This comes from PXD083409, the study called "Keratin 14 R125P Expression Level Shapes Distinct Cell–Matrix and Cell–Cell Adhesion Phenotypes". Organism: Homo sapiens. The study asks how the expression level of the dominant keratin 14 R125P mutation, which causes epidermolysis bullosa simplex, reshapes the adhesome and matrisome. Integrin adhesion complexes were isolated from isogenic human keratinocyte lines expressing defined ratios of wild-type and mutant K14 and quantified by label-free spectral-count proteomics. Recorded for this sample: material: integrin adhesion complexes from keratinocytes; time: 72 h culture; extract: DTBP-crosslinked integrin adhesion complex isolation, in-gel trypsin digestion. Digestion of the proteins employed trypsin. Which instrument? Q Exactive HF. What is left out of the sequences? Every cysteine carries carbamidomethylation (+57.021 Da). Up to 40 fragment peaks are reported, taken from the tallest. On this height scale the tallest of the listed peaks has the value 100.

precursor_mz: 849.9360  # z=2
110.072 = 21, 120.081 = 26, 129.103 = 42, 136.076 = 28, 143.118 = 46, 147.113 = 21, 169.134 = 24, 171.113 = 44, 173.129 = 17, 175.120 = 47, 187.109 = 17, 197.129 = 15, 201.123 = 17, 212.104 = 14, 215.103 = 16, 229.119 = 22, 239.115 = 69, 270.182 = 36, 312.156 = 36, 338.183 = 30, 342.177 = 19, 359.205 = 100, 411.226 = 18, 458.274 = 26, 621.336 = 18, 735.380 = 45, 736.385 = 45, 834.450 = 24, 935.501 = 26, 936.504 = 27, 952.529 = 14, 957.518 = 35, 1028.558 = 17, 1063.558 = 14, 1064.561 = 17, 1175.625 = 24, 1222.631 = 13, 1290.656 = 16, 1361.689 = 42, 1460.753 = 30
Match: THVADFAPEVAWVTR
Estimated probability: 0.99
Elemental formula: C78H115N21O22
Bond coverage: 7 of 14
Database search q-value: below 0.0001
From protein: Bifunctional glutamate/proline--tRNA ligase (EPRS1, P07814)
Protein's organism: Homo sapiens
Neutral mass: 1697.857 Da
Order taken from the database: T1-H2, P8-T14
Fragment ions:
110.072 = 21 "immonium H", 120.081 = 26 "immonium F", 129.103 = 42 "n/a", 136.076 = 28 "n/a", 143.118 = 46 "n/a", 147.113 = 21 "n/a", 169.134 = 24 "n/a", 171.113 = 44 "n/a", 173.129 = 17 "n/a", 175.120 = 47 "y1", 187.109 = 17 "n/a", 197.129 = 15 "n/a", 201.123 = 17 "n/a", 212.104 = 14 "n/a", 215.103 = 16 "n/a", 229.119 = 22 "n/a", 239.115 = 69 "b2", 270.182 = 36 "n/a", 312.156 = 36 "n/a", 338.183 = 30 "b3", 342.177 = 19 "n/a", 359.205 = 100 "n/a", 411.226 = 18 "n/a", 458.274 = 26 "n/a", 621.336 = 18 "n/a", 735.380 = 45 "n/a", 736.385 = 45 "n/a", 834.450 = 24 "n/a", 935.501 = 26 "n/a", 936.504 = 27 "n/a", 952.529 = 14 "n/a", 957.518 = 35 "y8", 1028.558 = 17 "y9", 1063.558 = 14 "n/a", 1064.561 = 17 "n/a", 1175.625 = 24 "y10", 1222.631 = 13 "n/a", 1290.656 = 16 "y11", 1361.689 = 42 "y12", 1460.753 = 30 "y13"